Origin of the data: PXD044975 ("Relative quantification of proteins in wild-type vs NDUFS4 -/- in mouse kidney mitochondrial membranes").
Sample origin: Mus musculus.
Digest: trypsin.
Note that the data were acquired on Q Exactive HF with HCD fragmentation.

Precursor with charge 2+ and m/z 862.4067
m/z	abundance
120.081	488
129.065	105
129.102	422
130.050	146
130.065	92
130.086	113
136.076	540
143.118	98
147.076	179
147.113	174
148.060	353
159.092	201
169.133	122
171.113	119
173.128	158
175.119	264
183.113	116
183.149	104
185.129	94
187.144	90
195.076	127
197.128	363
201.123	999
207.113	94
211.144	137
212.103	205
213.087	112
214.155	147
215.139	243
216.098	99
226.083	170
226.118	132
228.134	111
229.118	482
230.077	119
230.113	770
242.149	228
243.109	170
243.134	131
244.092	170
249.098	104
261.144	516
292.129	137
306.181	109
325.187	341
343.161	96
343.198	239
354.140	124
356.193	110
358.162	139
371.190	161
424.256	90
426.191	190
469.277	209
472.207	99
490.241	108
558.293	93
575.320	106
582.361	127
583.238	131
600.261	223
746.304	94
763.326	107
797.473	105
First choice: DIENQYETQITQIE
Estimated confidence: confident
PTMs: none | Molecular formula: C73H114N18O30 | Error: +2.3 ppm | Matched intensity: 37% | Bonds covered: 7 of 13 | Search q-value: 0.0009 | Peptide ends: one end was not made by the enzyme | Stretches of unproven order: D1-I2, E7-Q12
Peak identities: y1-18 (130.05) | immonium Y (136.08) | y1 (148.06) | a2 (201.12) | b2 (229.12) | y2-18 (243.13) | y2 (261.14) | internal TQI-18 (325.19) | internal TQI (343.20) | b3 (358.16) | y3-18 (371.19) | b4 (472.21) | b5-17 (583.24) | b5 (600.26) | b6-17 (746.30) | b6 (763.33)